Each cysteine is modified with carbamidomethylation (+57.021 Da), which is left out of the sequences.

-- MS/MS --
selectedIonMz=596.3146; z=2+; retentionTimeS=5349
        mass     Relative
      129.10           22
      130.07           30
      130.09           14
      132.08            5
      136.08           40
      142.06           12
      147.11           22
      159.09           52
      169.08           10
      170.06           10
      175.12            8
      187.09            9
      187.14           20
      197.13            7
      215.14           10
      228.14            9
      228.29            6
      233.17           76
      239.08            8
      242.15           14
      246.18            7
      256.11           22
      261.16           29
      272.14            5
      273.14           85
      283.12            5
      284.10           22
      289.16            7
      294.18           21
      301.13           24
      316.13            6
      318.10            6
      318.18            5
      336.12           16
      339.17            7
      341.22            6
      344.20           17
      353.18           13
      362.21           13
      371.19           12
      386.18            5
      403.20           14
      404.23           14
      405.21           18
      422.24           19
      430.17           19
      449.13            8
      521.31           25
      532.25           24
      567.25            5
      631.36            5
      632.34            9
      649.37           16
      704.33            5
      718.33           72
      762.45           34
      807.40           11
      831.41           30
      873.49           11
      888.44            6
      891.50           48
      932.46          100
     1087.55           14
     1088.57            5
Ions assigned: y(1) +K at 147.11 | y(2) +F at 294.18 | y(3) +Q at 422.24 | y(4) +V at 521.31 | y(4)++ at 261.16 | y(5) +Q at 649.37 | y(6) +L at 762.45 | y(7) +E at 891.50 | b(2) +NW at 301.13 | b(3) +E at 430.17 | y(1)-H2O at 129.10 | y(1)-NH3 at 130.09 | y(3)-H2O at 404.23 | y(3)-NH3 at 405.21 | y(5)-NH3 at 632.34 | y(7)-H2O at 873.49 | b(2)-H2O at 283.12 | b(2)-NH3 at 284.10 | a(2) at 273.14 | int(LQV) at 341.22 | int(ELQ-H2O) at 353.18 | int(ELQ) at 371.19 | W immonium at 159.09
Likeliest peptide: NWELQVQFK
Match probability: 0.99
Not ruled out: none
Modified residues: none
Elemental formula: C56H82N14O15
Share of listed intensity explained: 44%
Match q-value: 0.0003
Source protein: L-type lectin-like domain-containing protein (101742130, A0A8R2AV13)
Observed mass: 1190.615 Da
Order not shown by the fragments: N1-W2
Apparently also in the isolation window: FITLWENNR/2 at m/z 596.81, with y(1) at 175.12 | y(2) at 289.16 | b(3) at 362.21 | y(3) at 403.20 | y(4) at 532.25 | y(5) at 718.33 | y(6) at 831.41 | y(7) at 932.46

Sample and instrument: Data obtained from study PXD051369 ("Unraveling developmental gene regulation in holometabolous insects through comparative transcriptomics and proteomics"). Species sampled: Bombyx mori. The protease here was trypsin. Measured on Orbitrap Exploris 480 (HCD).